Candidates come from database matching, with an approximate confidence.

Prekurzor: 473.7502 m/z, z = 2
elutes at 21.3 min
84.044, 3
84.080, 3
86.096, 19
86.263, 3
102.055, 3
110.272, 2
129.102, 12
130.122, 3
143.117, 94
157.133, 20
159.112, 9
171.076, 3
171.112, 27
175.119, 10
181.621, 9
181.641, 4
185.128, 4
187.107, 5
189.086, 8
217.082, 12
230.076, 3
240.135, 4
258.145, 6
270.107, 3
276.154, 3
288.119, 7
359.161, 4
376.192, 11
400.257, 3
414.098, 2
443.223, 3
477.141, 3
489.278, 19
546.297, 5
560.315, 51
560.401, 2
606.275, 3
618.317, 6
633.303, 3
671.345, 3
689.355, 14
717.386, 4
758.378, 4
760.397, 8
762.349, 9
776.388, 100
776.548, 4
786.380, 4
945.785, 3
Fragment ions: 84.044: imm E-H2O, 86.096: imm L/I, 102.055: imm E, 143.117: a2, 157.133: internal AL-CO, 159.112: internal VS-CO, 171.112: b2, 175.119: y1, 185.128: internal AL, 187.107: internal VS, 189.086: internal SE-CO, 217.082: internal SE, 240.135: b3-H2O, 258.145: b3, 270.107: internal SEA-H2O, 288.119: internal SEA, 376.192: y3, 489.278: y4, 560.315: y5, 671.345: y6-H2O, 689.355: y6, 758.378: y7-H2O, 776.388: y7
Assignment: AVSEALNSR
Match confidence: very high
Elemental formula: C38H67N13O15
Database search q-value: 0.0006
Precursor neutral mass: 945.486 Da
Residues whose order the peaks leave open: A1-V2, N7-S8

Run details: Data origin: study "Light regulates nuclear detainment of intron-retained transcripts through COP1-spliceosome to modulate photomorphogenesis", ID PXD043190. Sample organism: Arabidopsis thaliana. Sample details: genotype: DCS2 overexpression (YFP tag); treatment: immunoprecipitation bait DCS2 (YFP tag). Proteins were subjected to digestion with trypsin. Fragment spectra were generated by HCD and measured on Orbitrap Fusion.